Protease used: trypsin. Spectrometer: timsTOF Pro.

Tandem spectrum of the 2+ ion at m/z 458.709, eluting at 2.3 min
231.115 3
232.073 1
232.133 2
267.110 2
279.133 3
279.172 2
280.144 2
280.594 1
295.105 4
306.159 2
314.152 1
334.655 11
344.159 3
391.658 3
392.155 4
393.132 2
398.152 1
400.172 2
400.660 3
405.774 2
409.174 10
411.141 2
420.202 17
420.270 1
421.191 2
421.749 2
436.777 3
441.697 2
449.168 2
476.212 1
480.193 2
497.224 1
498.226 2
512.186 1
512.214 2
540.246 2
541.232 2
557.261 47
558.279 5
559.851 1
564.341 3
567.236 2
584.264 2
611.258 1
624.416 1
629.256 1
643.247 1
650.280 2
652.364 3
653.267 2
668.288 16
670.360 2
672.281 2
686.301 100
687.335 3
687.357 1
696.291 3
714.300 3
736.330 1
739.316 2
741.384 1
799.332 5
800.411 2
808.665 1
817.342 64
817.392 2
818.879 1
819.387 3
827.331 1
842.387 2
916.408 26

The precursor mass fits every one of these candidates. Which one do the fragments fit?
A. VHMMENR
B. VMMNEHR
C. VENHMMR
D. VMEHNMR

The answer is D. Matches (b and y ions) = 2 for A, 4 for B, 4 for C and 9 for D.

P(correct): 99%
Ions assigned: 306.159 = y2, 420.202 = y3, 557.261 = y4, 279.133 = y4²⁺, 686.301 = y5, 817.342 = y6, 409.174 = y6²⁺, 231.115 = b2, 611.258 = b5, 668.288 = y5-H2O, 799.332 = y6-H2O, 400.172 = y6-H2O²⁺, 400.660 = y6-NH3²⁺, 916.408 = precursor, 267.110 = internal EH